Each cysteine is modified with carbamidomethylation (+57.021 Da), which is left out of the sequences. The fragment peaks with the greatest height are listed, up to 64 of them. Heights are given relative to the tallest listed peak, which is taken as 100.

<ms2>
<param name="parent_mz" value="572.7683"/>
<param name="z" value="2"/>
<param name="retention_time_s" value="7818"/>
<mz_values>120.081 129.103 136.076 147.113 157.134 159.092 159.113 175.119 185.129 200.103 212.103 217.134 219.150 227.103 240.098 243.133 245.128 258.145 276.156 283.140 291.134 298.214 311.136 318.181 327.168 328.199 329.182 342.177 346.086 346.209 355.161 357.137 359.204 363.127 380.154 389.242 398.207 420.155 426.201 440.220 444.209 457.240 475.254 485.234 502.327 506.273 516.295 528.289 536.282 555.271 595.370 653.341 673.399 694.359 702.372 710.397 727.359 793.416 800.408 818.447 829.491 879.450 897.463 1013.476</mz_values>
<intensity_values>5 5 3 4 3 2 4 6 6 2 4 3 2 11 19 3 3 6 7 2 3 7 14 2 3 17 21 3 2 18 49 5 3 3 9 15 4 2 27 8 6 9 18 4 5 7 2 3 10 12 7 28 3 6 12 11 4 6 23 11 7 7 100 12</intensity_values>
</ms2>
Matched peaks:
- 120.081: imm. F
- 175.119: y1
- 342.177: y3-NH3
- 359.204: y3
- 506.273: y4
- 653.341: y5
- 800.408: y6
- 879.450: y7-H2O
- 897.463: y7
Peptide: SCPFFFPSR - 99%
PTMs: only the fixed ones
Theoretical neutral mass: 1143.5172 Da
Precursor error: +4.3 ppm
Share of listed intensity explained: 29%
Neutral mass: 1143.522 Da
Order not shown by the fragments: S1-C2, P7-S8

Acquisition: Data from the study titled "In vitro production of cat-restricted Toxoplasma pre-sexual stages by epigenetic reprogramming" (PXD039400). Species in the dataset: Homo sapiens and Toxoplasma gondii RH. Sample details: strain: RH AP2XII-1 mAID / AP2XI-2 mAID; material: infected human foreskin fibroblast cells; genotype: AP2XII-1 and AP2XI-2 conditional double knockdown (auxin-inducible degron); treatment: indole-3-acetic acid (AP2 depletion); time: 48 h; medium: DMEM with 10% fetal bovine serum. Proteins were proteolysed with trypsin. Acquisition instrument: Q Exactive HF.